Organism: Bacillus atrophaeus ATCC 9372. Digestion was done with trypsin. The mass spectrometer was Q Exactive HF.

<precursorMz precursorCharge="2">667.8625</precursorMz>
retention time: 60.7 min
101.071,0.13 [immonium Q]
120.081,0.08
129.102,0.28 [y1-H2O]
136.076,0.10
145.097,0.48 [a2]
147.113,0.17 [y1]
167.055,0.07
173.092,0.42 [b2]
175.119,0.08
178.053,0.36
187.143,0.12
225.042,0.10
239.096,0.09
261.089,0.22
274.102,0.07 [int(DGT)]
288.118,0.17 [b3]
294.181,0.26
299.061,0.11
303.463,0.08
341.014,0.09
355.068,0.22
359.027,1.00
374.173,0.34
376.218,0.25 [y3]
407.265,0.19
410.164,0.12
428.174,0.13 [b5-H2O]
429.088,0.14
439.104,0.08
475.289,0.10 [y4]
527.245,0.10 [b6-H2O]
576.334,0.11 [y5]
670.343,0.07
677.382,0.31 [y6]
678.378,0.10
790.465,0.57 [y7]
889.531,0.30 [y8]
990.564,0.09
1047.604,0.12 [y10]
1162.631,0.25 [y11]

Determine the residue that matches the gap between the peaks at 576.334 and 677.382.
Gap 101.048: threonine (T), residue mass 101.048.

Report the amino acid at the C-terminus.
K = lysine.

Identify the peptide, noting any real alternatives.
TADGTVLTTVTQK
How sure: 99%
Also possible: none in contention

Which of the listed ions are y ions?
y1, y3, y4, y5, y6, y7, y8, y10 and y11.